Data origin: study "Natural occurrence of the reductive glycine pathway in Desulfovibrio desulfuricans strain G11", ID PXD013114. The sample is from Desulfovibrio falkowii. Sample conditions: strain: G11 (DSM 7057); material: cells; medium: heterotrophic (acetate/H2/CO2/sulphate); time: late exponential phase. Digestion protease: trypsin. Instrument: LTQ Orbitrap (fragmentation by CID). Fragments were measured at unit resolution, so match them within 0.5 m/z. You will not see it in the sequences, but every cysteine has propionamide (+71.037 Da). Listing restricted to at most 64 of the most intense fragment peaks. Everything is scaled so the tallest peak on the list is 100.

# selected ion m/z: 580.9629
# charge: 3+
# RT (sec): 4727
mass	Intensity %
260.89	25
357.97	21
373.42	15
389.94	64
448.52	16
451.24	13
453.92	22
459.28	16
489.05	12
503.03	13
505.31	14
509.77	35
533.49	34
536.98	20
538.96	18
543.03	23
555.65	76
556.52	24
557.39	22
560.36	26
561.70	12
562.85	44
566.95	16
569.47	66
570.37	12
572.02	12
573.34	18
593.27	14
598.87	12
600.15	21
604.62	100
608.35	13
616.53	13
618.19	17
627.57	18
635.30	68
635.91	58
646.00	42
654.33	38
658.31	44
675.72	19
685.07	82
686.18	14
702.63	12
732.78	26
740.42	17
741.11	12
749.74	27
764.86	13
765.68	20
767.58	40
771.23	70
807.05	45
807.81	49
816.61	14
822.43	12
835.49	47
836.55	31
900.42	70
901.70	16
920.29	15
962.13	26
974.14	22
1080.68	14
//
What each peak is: 533.49 = y5 | 604.62 = y6 | 767.58 = y7 | 448.52 = y8++ | 635.30 = y11++ | 685.07 = y12++ | 749.74 = y13++ | 807.05 = y14++ | 835.49 = y15++ | 373.42 = b4 | 569.47 = b10++
Best candidate: AGDEVLFNKYAGTEVK (prob. 99%)
Precursor error: -3.5 ppm
Share of listed intensity explained: 29%
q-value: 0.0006
Protein match: Co-chaperonin GroES (groES, A0ABQ0E6B4)
Residues: 61-76
Taxon: Desulfovibrio falkowii
Neutral mass: 1739.867 Da
Residues the ladder does not order: L6-N8, G12-K16